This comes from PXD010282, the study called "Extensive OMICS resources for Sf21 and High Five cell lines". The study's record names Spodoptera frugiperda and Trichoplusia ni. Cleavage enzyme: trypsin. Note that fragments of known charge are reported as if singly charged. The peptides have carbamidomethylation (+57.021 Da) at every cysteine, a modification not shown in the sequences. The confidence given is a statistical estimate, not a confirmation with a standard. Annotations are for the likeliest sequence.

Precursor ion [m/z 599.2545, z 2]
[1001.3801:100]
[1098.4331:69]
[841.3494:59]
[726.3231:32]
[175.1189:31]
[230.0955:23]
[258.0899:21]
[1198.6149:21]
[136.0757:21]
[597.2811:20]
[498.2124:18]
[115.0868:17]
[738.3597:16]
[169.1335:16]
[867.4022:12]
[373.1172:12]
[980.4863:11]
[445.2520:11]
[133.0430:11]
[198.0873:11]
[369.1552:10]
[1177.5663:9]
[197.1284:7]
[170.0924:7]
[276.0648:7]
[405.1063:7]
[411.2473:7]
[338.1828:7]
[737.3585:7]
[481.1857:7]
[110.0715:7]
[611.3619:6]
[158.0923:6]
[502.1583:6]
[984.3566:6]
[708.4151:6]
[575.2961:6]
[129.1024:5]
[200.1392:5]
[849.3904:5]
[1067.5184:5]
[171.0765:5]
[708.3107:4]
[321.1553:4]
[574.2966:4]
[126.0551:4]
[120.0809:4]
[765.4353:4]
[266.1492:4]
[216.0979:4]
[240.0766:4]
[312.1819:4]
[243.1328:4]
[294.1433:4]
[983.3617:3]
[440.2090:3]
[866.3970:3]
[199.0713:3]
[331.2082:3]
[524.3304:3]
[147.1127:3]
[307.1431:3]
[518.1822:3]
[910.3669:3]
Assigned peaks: 175.1189 y1, 338.1828 y2, 498.2124 y3, 597.2811 y4, 726.3231 y5, 841.3494 y6, 1001.3801 y7, 1098.4331 y8, 197.1284 b2, 158.0923 y1-NH3, 321.1553 y2-NH3, 481.1857 y3-NH3, 708.3107 y5-H2O, 983.3617 y7-H2O, 984.3566 y7-NH3, 169.1335 a2, 230.0955 int PC-CO, 258.0899 int PC, 276.0648 int CD, 373.1172 int PCD, 405.1063 int CDE, 502.1583 int PCDE, 133.0430 imm. C(cam), 136.0757 imm. Y
Proposed peptides:
1) VPCDEVCYR, probability 99%
Formula: C49H76N14O17S2
Monoisotopic mass: 1196.4954 Da
Error: -0.8 ppm
Share of listed intensity explained: 66%
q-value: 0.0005
Stretches of unproven order: none